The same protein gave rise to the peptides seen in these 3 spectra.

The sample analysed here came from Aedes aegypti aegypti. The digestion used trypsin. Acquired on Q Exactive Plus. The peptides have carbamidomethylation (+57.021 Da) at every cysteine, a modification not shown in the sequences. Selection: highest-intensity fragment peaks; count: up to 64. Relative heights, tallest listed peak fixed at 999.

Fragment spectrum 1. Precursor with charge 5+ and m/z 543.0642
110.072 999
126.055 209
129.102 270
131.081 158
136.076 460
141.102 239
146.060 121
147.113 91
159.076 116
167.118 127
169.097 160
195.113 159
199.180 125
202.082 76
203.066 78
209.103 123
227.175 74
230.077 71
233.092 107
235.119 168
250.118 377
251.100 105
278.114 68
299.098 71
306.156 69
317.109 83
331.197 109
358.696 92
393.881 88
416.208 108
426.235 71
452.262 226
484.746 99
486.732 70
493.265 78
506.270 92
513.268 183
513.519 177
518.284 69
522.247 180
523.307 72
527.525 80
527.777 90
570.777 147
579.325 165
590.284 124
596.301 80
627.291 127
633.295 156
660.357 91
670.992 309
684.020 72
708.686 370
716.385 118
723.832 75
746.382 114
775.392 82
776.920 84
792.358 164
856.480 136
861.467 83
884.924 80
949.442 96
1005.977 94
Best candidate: ASDNSIIIEGKHDEKQDDHGFISR (prob. 0.99)
Fragment matches: 110.072: imm H, 131.081: a2, 159.076: b2, 299.098: SDN-H2O internal, 317.109: SDN internal, 358.696: y6²⁺, 416.208: y7²⁺, 579.325: y5, 590.284: y15³⁺, 633.295: y16³⁺, 670.992: y17³⁺, 708.686: y18³⁺, 716.385: y6, 723.832: y12²⁺, 746.382: y19³⁺, 775.392: y20³⁺, 792.358: y13²⁺, 884.924: y15²⁺, 949.442: y16²⁺, 1005.977: y17²⁺

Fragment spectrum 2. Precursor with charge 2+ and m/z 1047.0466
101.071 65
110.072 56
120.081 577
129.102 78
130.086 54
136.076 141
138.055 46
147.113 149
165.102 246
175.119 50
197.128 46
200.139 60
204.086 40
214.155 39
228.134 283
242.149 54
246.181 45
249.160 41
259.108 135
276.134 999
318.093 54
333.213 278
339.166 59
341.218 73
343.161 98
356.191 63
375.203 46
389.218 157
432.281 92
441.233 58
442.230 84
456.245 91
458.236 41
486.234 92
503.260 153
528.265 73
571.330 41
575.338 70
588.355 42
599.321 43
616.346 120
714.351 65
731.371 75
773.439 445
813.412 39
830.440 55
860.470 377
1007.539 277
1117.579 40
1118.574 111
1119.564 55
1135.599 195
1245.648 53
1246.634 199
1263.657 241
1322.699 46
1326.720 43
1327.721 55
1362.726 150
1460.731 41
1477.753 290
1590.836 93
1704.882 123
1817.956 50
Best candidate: FQINLDVQQFSPTEISVK (prob. 0.99)
Fragment matches: 101.071: imm Q, 120.081: imm F, 129.102: y1-H2O, 130.086: y1-NH3, 147.113: y1, 200.139: IN-CO internal, 214.155: QI-CO internal, 228.134: IN internal, 242.149: QI internal, 246.181: y2, 259.108: b2-NH3, 276.134: b2, 333.213: y3, 341.218: INL internal, 343.161: NLD internal, 356.191: QIN internal, 389.218: b3, 441.233: PTEI internal, 442.230: NLDV internal, 456.245: INLD internal, 486.234: b4-NH3, 503.260: b4, 528.265: PTEIS internal, 575.338: y5, 599.321: b5-NH3, 616.346: b5, 714.351: b6-NH3, 731.371: b6, 773.439: y7, 813.412: b7-NH3, 830.440: b7, 860.470: y8, 1007.539: y9, 1117.579: y10-H2O, 1118.574: y10-NH3, 1135.599: y10, 1245.648: y11-H2O, 1246.634: y11-NH3, 1263.657: y11, 1362.726: y12, 1460.731: y13-NH3, 1477.753: y13, 1590.836: y14, 1704.882: y15, 1817.956: y16

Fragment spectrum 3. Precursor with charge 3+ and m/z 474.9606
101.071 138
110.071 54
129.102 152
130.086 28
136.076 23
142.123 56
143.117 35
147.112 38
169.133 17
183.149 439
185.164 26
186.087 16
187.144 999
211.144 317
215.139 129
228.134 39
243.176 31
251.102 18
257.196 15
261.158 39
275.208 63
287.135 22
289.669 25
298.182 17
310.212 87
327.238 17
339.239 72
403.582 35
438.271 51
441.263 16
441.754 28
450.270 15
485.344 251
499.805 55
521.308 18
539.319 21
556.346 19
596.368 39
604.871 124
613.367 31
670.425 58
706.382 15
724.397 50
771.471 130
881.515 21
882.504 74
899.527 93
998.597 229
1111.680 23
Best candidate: TIPIVQTGQPLKK (prob. 0.99)
Fragment matches: 101.071: imm Q, 129.102: y1-H2O, 130.086: y1-NH3, 147.112: y1, 183.149: IP-CO internal, 186.087: GQ internal, 187.144: a2, 211.144: IP internal, 215.139: b2, 228.134: VQ internal, 243.176: y4²⁺, 257.196: y2-H2O, 275.208: y2, 287.135: QTG internal, 310.212: PIV internal, 339.239: PLK internal, 403.582: y11³⁺, 438.271: PIVQ internal, 441.263: y8-H2O²⁺, 441.754: y8-NH3²⁺, 450.270: y8²⁺, 485.344: y4, 499.805: y9²⁺, 539.319: PIVQT internal, 556.346: y10²⁺, 604.871: y11²⁺, 670.425: y6, 771.471: y7, 881.515: y8-H2O, 882.504: y8-NH3, 899.527: y8, 998.597: y9, 1111.680: y10

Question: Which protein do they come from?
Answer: AAEL013338-PA (AaeL_AAEL013338, A0A1S4FYR5).

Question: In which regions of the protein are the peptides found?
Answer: FQINLDVQQFSPTEISVK (88-105), ASDNSIIIEGKHDEKQDDHGFISR (106-129), TIPIVQTGQPLKK (173-185).

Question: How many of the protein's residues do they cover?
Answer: Coverage: 55 of 194 residues, 28%.